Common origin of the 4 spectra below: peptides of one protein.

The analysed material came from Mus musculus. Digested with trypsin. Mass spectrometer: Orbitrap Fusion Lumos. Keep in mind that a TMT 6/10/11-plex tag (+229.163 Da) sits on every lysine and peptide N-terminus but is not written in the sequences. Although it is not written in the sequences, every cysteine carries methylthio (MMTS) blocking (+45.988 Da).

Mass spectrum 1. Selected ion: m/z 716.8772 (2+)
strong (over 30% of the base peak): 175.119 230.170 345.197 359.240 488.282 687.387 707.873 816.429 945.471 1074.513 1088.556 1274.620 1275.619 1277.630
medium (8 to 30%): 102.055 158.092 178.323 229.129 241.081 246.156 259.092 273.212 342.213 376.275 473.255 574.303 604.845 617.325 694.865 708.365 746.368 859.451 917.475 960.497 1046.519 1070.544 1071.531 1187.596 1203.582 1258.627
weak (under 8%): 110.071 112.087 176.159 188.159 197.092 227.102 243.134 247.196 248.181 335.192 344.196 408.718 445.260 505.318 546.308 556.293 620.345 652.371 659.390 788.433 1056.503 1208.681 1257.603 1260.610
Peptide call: DQTLQ[Deamidated]EELAR
How sure: 0.99
Alternatives: none
Ion assignments: 102.06 (immonium E), 112.09 (immonium R-NH3), 158.09 (y1-NH3), 175.12 (y1), 229.13 (y2-NH3), 230.17 (intact tag), 241.08 (internal-Q[Deamidated]E-H2O), 243.13 (internal-LQ[Deamidated]), 246.16 (y2), 259.09 (internal-Q[Deamidated]E), 342.21 (y3-NH3), 345.20 (b1), 359.24 (y3), 445.26 (a2), 473.26 (b2), 488.28 (y4), 546.31 (a3), 556.29 (b3-H2O), 574.30 (b3), 617.33 (y5), 659.39 (a4), 687.39 (b4), 707.87 (precursor-H2O 2+), 708.37 (precursor-NH3 2+), 746.37 (y6), 788.43 (a5), 816.43 (b5), 859.45 (y7), 917.48 (a6), 945.47 (b6), 960.50 (y8), 1046.52 (a7), 1056.50 (b7-H2O), 1070.54 (y9-H2O), 1071.53 (y9-NH3), 1074.51 (b7), 1088.56 (y9), 1187.60 (b8), 1258.63 (b9)

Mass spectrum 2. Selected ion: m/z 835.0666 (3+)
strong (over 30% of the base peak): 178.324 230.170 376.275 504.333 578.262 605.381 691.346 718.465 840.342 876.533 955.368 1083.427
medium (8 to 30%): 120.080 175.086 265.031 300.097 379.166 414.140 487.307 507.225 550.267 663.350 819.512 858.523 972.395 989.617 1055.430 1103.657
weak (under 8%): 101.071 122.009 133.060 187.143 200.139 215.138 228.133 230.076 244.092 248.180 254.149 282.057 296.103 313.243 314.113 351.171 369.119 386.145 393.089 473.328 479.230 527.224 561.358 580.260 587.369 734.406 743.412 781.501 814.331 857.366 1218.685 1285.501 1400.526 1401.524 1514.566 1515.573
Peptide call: CQAICDQW[Oxidation]DNLGTLTQK
How sure: 0.90
Alternatives: none
Ion assignments: 101.07 (immonium Q), 187.14 (internal-TL-CO), 200.14 (internal-NL-CO), 215.14 (internal-TL), 228.13 (internal-NL), 230.08 (internal-DN), 230.17 (intact tag), 244.09 (internal-DQ), 265.03 (internal-CD), 351.17 (a1), 376.28 (y1), 379.17 (b1), 393.09 (internal-CDQ), 479.23 (a2), 487.31 (y2-NH3), 504.33 (y2), 507.23 (b2), 550.27 (a3), 578.26 (b3), 587.37 (y3-H2O), 605.38 (y3), 663.35 (a4), 691.35 (b4), 718.47 (y4), 819.51 (y5), 840.34 (b5), 858.52 (y6-H2O), 876.53 (y6), 955.37 (b6), 989.62 (y7), 1055.43 (a7), 1083.43 (b7), 1103.66 (y8), 1218.69 (y9), 1285.50 (b8), 1400.53 (b9), 1401.52 (b9 iso1), 1514.57 (b10), 1515.57 (b10 iso1)

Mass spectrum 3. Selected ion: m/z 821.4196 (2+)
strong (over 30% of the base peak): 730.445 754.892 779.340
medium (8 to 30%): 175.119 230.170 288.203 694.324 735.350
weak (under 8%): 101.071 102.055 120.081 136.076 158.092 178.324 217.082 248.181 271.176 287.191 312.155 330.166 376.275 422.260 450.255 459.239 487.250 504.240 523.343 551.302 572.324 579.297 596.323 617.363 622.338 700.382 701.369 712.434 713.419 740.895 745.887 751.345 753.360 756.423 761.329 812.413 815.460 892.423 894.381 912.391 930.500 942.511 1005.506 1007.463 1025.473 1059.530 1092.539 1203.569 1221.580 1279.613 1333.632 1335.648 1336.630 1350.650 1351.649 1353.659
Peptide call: GYEDW[Dioxidation]LLSEIR
How sure: 0.90
Alternatives: none
Ion assignments: 102.06 (immonium E), 136.08 (immonium Y), 158.09 (y1-NH3), 175.12 (y1), 217.08 (internal-SE), 230.17 (intact tag), 271.18 (y2-NH3), 287.19 (b1), 288.20 (y2), 312.16 (internal-LSE-H2O), 330.17 (internal-LSE), 422.26 (a2), 450.26 (b2), 487.25 (y4-NH3), 551.30 (a3), 579.30 (b3), 617.36 (y5), 694.32 (b4), 712.43 (y6-H2O), 713.42 (y6-NH3), 730.45 (y6), 812.41 (precursor-H2O 2+), 894.38 (b5-H2O), 912.39 (b5), 930.50 (y7-H2O), 1007.46 (b6-H2O), 1025.47 (b6), 1336.63 (b9-H2O)

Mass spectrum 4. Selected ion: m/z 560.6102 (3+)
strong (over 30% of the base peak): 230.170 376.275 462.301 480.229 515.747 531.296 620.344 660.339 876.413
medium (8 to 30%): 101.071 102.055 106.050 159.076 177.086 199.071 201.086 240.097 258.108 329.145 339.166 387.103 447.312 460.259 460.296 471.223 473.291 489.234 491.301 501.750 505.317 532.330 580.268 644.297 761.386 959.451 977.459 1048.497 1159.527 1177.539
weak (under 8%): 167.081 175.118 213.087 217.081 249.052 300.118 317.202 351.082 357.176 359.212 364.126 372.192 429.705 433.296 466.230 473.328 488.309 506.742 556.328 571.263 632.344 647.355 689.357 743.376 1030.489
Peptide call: ETAETDTAEQVVAS
How sure: 0.99
Alternatives: none
Ion assignments: 101.07 (immonium Q), 102.06 (immonium E), 106.05 (y1), 159.08 (y2-H2O), 177.09 (y2), 230.17 (intact tag), 329.15 (internal-AEQ), 339.17 (internal-EQV-H2O), 357.18 (internal-EQV), 359.21 (b1), 460.26 (b2), 531.30 (b3), 632.34 (a4), 660.34 (b4), 743.38 (b5-H2O), 761.39 (b5), 876.41 (b6), 959.45 (b7-H2O), 977.46 (b7), 1030.49 (b8-H2O), 1048.50 (b8), 1159.53 (b9-H2O), 1177.54 (b9)

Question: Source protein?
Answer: Alpha-actinin-3 (Actn3, O88990).

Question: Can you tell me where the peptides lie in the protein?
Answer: GYEDWLLSEIR (390-400), CQAICDQWDNLGTLTQK (489-505), DQTLQEELAR (628-637), ETAETDTAEQVVAS (827-840).

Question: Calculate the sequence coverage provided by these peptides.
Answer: The coverage comes to 52 of 900 residues, or 6%.